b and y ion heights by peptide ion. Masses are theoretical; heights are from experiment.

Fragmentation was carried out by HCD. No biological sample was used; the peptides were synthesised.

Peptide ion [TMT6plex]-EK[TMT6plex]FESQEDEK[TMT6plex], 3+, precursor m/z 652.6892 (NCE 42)
peak 358.739 18 [b2++]; peak 359.213 35 [b1]; peak 376.276 82 [y1]; peak 432.273 18 [b3++]; peak 496.794 51 [b4++]; peak 505.318 100 [y2];
peak 540.310 28 [b5++]; peak 604.340 25 [b6++]; peak 620.345 51 [y3]; peak 668.861 19 [b7++]; peak 716.471 12 [b2]; peak 726.375 59 [b8++];
peak 749.388 30 [y4]; peak 790.896 13 [b9++]; peak 799.427 15 [y9++]; peak 863.539 8 [b3]; peak 877.446 11 [y5]; peak 964.478 24 [y6];
peak 992.582 11 [b4]; peak 1079.614 5 [b5]; peak 1093.521 9 [y7]; peak 1240.589 6 [y8]

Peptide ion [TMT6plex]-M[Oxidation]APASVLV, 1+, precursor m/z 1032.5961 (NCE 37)
peak 231.170 10 [y2]; peak 330.239 9 [y3]; peak 377.206 100 [b1]; peak 448.243 46 [b2]; peak 545.295 4 [b3]; peak 585.361 20 [y6];
peak 616.333 10 [b4]; peak 656.398 3 [y7]; peak 703.365 22 [b5]; peak 802.433 8 [b6]; peak 915.517 3 [b7]

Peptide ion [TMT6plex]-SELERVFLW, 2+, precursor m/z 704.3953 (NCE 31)
peak 205.097 41 [y1]; peak 317.202 18 [b1]; peak 318.181 34 [y2]; peak 422.740 48 [b5++]; peak 446.245 42 [b2]; peak 472.274 22 [b6++];
peak 545.808 66 [b7++]; peak 559.329 32 [b3]; peak 602.350 100 [b8++]; peak 688.371 51 [b4]; peak 720.419 44 [y5]; peak 844.473 7 [b5];
peak 849.462 11 [y6]; peak 962.546 46 [y7]; peak 1090.609 18 [b7]; peak 1091.588 37 [y8]; peak 1203.693 13 [b8]

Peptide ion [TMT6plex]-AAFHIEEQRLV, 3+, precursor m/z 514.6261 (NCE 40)
peak 118.086 4 [y1]; peak 231.170 6 [y2]; peak 301.207 13 [b1]; peak 328.690 19 [b4++]; peak 372.244 48 [b2]; peak 385.232 10 [b5++];
peak 387.271 6 [y3]; peak 449.753 12 [b6++]; peak 515.330 85 [y4]; peak 519.313 100 [b3]; peak 578.303 4 [b8++]; peak 644.373 37 [y5];
peak 656.372 19 [b4]; peak 773.415 67 [y6]; peak 886.499 17 [y7]

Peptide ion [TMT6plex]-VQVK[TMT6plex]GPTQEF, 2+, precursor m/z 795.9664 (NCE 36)
peak 166.086 7 [y1]; peak 295.129 1 [y2]; peak 329.239 64 [b1]; peak 423.187 2 [y3]; peak 457.297 100 [b2]; peak 485.826 33 [b5++];
peak 534.352 7 [b6++]; peak 556.366 39 [b3]; peak 584.876 33 [b7++]; peak 621.288 6 [y5]; peak 648.906 48 [b8++]; peak 678.309 6 [y6];
peak 713.427 43 [b9++]; peak 913.624 11 [b4]; peak 970.645 6 [b5]; peak 1035.567 30 [y7]; peak 1134.636 12 [y8]; peak 1168.745 2 [b7];
peak 1262.694 16 [y9]

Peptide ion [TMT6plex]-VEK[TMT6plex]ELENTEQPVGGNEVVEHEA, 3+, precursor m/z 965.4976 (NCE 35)
peak 329.239 4 [b1]; peak 356.156 32 [y3]; peak 408.273 2 [b3++]; peak 458.281 4 [b2]; peak 472.794 9 [b4++]; peak 485.199 11 [y4];
peak 529.337 6 [b5++]; peak 584.267 9 [y5]; peak 593.858 17 [b6++]; peak 618.796 3 [y12++]; peak 650.879 19 [b7++]; peak 683.336 3 [y6];
peak 701.403 17 [b8++]; peak 765.924 49 [b9++]; peak 812.378 2 [y7]; peak 815.539 2 [b3]; peak 829.954 100 [b10++]; peak 878.480 7 [b11++];
peak 928.014 21 [b12++]; peak 944.582 5 [b4]; peak 956.525 7 [b13++]; peak 983.443 2 [y9]; peak 985.036 5 [b14++]; peak 1040.464 10 [y10];
peak 1042.057 7 [b15++]; peak 1057.666 4 [b5]; peak 1106.578 20 [b16++]; peak 1139.533 3 [y11]; peak 1156.113 9 [b17++]; peak 1186.708 6 [b6];
peak 1205.647 4 [b18++]; peak 1236.585 17 [y12]; peak 1270.168 5 [b19++]; peak 1300.751 5 [b7]; peak 1401.799 3 [b8]; peak 1530.842 8 [b9];
peak 1658.900 11 [b10]

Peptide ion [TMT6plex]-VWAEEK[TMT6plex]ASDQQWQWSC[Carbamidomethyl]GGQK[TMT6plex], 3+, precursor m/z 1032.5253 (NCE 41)
peak 329.239 100 [b1]; peak 376.276 60 [y1]; peak 504.334 15 [y2]; peak 515.318 35 [b2]; peak 561.356 23 [y3]; peak 586.355 21 [b3];
peak 601.353 15 [b6++]; peak 618.377 44 [y4]; peak 636.871 6 [b7++]; peak 680.387 7 [b8++]; peak 715.398 27 [b4]; peak 737.901 61 [b9++];
peak 778.408 33 [y5]; peak 801.930 18 [b10++]; peak 844.440 21 [b5]; peak 865.440 58 [y6]; peak 865.959 20 [b11++]; peak 958.999 5 [b12++];
peak 1051.519 27 [y7]; peak 1179.578 6 [y8]; peak 1201.698 6 [b6]; peak 1365.657 4 [y9]

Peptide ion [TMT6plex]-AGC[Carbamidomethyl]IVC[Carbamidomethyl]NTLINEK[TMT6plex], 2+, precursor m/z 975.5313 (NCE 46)
peak 301.207 31 [b1]; peak 358.229 30 [b2]; peak 376.276 24 [y1]; peak 505.318 9 [y2]; peak 518.259 100 [b3]; peak 619.361 12 [y3];
peak 631.344 43 [b4]; peak 730.412 23 [b5]; peak 732.445 6 [y4]; peak 845.529 1 [y5]; peak 890.443 9 [b6]; peak 1004.485 12 [b7];
peak 1105.533 3 [b8]